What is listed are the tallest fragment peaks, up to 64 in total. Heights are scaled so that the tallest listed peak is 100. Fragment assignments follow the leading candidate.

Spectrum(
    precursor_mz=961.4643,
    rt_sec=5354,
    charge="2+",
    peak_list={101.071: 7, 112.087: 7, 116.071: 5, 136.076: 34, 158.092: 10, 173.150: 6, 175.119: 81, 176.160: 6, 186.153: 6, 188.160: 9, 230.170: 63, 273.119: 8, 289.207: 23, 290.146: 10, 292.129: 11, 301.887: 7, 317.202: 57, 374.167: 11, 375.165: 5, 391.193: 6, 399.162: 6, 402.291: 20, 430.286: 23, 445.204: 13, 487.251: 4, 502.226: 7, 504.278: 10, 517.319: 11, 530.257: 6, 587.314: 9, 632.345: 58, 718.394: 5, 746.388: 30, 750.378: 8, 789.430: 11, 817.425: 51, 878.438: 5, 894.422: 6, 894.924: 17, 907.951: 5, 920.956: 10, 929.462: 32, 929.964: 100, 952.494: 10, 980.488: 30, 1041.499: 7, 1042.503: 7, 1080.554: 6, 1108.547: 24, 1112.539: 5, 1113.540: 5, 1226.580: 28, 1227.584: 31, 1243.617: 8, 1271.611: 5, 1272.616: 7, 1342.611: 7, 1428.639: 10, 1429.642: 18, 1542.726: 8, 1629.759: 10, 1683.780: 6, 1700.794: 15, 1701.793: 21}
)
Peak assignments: 101.071 (imm. Q), 112.087 (imm. R-NH3), 136.076 (imm. Y), 158.092 (y1-NH3), 175.119 (y1), 230.170 (intact tag), 273.119 (y2-NH3), 289.207 (a1), 290.146 (y2), 292.129 (internal YQ), 317.202 (b1), 374.167 (y3-NH3), 391.193 (y3), 402.291 (a2), 430.286 (b2), 487.251 (y4-NH3), 504.278 (y4), 517.319 (b3), 587.314 (y5-CH4SO), 632.345 (b4), 718.394 (a5), 746.388 (b5), 750.378 (y6-CH4SO), 789.430 (a6), 817.425 (b6), 878.438 (y7-CH4SO), 929.462 (parent-CH4SO(2+)), 952.494 (a7), 980.488 (b7), 1041.499 (y8-CH4SO), 1042.503 (y8-CH4SO+i), 1080.554 (a8), 1108.547 (b8), 1112.539 (y9-CH4SO), 1113.540 (y9-CH4SO+i), 1226.580 (y10-CH4SO), 1227.584 (y10-CH4SO+i), 1243.617 (a9), 1271.611 (b9), 1272.616 (b9+i), 1428.639 (y12-CH4SO), 1429.642 (y12-CH4SO+i)
Peptide call: (tmt)-SISDNAYQYM(ox)LTDR
Confidence: secure, 99%
Calculated mass: 1920.9090 Da; Mass error: +2.6 ppm; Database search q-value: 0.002

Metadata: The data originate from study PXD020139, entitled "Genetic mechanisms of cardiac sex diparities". Taxon: Mus musculus. Cleavage enzyme: trypsin. Note that the data were acquired on Q Exactive HF with HCD fragmentation.